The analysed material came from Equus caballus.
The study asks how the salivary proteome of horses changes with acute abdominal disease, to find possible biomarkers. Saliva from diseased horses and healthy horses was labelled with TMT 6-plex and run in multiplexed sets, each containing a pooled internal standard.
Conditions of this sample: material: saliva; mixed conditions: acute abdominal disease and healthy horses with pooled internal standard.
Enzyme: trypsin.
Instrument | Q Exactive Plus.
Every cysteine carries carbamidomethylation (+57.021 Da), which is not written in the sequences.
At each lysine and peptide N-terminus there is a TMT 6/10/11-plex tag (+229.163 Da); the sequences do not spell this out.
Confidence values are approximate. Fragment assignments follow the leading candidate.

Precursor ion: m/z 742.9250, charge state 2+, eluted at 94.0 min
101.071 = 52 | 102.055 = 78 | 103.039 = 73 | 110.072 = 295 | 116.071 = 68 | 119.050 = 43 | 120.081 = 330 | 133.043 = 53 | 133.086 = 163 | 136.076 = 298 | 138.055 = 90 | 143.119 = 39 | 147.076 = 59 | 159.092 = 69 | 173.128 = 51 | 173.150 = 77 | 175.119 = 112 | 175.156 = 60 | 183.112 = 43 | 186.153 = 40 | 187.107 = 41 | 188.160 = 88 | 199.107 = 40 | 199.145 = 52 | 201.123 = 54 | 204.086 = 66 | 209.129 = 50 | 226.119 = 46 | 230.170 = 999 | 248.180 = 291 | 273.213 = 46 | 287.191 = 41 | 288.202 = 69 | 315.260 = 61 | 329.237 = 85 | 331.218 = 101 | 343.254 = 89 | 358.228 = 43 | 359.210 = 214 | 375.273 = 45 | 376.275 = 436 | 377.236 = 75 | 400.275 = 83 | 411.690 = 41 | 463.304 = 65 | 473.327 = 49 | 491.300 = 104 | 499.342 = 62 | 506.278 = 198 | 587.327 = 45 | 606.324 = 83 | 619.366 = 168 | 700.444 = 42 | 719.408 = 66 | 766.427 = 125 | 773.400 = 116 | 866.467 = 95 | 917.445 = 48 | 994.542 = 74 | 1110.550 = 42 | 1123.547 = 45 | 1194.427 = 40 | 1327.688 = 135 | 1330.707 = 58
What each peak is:
y1 +K 376.275
y2 +D 491.300
y3 +D 606.324
y4 +I 719.408
y5 +F 866.467
b1 +E 359.210
b2 +F 506.278
b3 +I 619.366
b4 +F 766.427
b6 +ID 994.542
a1 331.218
imm(E) 102.055
imm(F) 120.081
cleaved tag 230.170
Candidate: EFIFIDDK
Assignment confidence: high
PTMs: only the fixed ones
Elemental formula: C65[13C]8H111N11[15N]2O19
Calculated monoisotopic mass: 1483.8328 Da
Explained intensity: 44%
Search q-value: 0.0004
Measured neutral mass: 1483.835 Da